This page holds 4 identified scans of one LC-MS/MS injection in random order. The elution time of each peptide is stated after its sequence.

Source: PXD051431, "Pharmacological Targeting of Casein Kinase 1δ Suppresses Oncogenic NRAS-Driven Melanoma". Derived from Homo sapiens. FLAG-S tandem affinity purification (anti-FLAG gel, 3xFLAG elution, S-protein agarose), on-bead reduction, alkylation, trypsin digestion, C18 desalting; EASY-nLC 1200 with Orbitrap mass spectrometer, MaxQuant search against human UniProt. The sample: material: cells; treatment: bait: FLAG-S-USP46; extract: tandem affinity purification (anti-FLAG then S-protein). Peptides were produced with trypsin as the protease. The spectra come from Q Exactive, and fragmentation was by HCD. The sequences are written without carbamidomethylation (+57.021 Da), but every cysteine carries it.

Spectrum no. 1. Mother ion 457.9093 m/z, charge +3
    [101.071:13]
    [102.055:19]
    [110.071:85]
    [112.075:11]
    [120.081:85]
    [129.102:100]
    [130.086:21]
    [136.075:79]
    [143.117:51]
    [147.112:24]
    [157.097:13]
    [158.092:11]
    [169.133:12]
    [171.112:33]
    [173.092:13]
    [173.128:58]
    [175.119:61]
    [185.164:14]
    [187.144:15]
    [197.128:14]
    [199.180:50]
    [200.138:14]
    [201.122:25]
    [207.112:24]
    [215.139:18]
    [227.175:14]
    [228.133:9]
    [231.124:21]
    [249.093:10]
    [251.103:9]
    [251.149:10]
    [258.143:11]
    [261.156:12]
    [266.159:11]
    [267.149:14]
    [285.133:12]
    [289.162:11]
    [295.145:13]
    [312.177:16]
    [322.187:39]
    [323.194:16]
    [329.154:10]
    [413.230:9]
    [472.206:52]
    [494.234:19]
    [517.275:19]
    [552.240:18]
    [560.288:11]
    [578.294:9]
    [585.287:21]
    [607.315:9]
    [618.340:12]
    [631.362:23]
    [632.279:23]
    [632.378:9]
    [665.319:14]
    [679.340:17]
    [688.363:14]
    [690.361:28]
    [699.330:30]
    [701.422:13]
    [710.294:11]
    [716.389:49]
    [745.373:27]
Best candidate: KHFFINICHR (confident)
Peak assignments: H immonium = 110.07, F immonium = 120.08, y1-NH3+ = 158.09, y1+ = 175.12, b2+ = 266.16, y2-NH3+ = 295.15, y2+ = 312.18, b3+ = 413.23, y3+ = 472.21, b4+ = 560.29, y4+ = 585.29, y5+ = 699.33
Recorded at 43.8 min

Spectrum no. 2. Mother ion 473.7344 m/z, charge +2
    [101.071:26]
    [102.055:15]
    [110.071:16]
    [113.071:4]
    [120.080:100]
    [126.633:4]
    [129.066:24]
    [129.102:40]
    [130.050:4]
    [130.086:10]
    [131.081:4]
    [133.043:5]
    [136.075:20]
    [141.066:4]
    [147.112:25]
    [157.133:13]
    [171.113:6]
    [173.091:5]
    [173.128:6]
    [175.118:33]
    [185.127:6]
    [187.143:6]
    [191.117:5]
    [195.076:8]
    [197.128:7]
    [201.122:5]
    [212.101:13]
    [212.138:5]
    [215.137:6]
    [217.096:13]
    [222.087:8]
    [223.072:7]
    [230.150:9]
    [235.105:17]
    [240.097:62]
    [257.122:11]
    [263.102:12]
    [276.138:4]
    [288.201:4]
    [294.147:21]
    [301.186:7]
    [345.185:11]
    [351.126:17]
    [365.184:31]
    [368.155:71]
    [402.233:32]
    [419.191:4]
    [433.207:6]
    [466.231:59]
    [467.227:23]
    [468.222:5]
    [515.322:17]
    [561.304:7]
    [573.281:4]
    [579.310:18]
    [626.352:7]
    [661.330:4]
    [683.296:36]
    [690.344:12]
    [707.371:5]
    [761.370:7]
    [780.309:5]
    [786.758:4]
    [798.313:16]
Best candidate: (-17.03)-QQQLTAM(+15.99)K (confident)
Peak assignments: Q immonium = 101.07, y1-H2O+ = 129.10, y1-NH3+ = 130.09, y1+ = 147.11, a2+ = 212.10, b2-H2O+ = 222.09, b2-NH3+ = 223.07, y2-CH4SO+ = 230.15, b2+ = 240.10, y2-H2O+ = 276.14, y2+ = 294.15, y3-CH4SO+ = 301.19, y6-H2O++ = 345.19, b3-NH3+ = 351.13, y3+ = 365.18, b3+ = 368.16, y4-CH4SO+ = 402.23, internal LTAM(+15.99) = 433.21, y4+ = 466.23, y5-H2O+ = 561.30, y5+ = 579.31, y6-NH3+ = 690.34, y6+ = 707.37
Recorded at 33.1 min

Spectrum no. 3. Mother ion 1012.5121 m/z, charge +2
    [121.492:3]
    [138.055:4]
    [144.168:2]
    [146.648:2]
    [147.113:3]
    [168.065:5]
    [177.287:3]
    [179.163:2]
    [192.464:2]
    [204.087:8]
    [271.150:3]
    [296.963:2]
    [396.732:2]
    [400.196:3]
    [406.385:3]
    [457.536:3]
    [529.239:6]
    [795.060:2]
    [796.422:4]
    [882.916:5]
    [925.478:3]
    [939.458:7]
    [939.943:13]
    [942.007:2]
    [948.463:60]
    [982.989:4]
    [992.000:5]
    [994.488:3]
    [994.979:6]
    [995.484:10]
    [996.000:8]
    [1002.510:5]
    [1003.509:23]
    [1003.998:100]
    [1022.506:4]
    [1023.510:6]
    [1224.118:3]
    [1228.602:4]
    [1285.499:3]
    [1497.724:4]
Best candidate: NREELGFRPEYSASQLK (confident)
Peak assignments: y1+ = 147.11, b2+ = 271.15, b3+ = 400.20, b4+ = 529.24, y7+ = 796.42, b15++ = 882.92, b16++ = 939.46, b8+ = 1002.51, precursor-H2O++ = 1003.51, precursor-NH3++ = 1004.00, y9+ = 1022.51, b10+ = 1228.60
Recorded at 49.1 min

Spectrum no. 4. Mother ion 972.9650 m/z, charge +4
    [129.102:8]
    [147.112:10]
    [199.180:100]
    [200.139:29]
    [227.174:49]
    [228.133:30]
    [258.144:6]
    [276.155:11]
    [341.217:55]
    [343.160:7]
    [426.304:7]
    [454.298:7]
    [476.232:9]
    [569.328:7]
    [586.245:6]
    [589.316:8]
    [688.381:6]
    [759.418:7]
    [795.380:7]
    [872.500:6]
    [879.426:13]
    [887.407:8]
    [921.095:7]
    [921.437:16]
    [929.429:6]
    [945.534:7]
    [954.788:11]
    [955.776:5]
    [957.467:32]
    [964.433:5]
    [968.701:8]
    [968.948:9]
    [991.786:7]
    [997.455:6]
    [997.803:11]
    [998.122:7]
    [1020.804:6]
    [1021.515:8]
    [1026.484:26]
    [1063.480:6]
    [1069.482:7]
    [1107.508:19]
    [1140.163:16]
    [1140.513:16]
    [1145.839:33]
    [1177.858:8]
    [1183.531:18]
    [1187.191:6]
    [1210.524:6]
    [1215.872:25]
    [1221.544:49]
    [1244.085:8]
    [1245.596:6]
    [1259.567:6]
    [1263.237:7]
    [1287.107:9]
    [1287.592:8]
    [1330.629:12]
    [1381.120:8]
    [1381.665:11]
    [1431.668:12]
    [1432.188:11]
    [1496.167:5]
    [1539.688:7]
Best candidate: IINLDNESQTTSSSNNEKPGEQEKEEDIAVLAEEK (confident)
Peak assignments: y1-H2O+ = 129.10, y1+ = 147.11, a2+ = 199.18, internal IN-CO = 200.14, b2+ = 227.17, internal IN = 228.13, y2-H2O+ = 258.14, y2+ = 276.16, b3+ = 341.22, internal NLD = 343.16, a4+ = 426.30, b4+ = 454.30, y4+ = 476.23, b5+ = 569.33, y5+ = 589.32, y6+ = 688.38, y7+ = 759.42, b7-NH3+ = 795.38, y8+ = 872.50, y24+++ = 887.41, y25+++ = 921.10, y25+++ isotope = 921.44, y26+++ = 954.79, y17++ = 957.47, precursor-NH3++++ = 968.70, precursor-NH3++++ isotope = 968.95, y27+++ = 997.46, y18++ = 1021.52, y28+++ = 1026.48, y29+++ = 1069.48, y30+++ = 1107.51, y31+++ = 1145.84, y32+++ = 1183.53, y33+++ = 1221.54, y11+ = 1245.60, y23++ = 1287.11, y24++ = 1330.63, y25++ = 1381.12, y26++ = 1431.67
Recorded at 58.5 min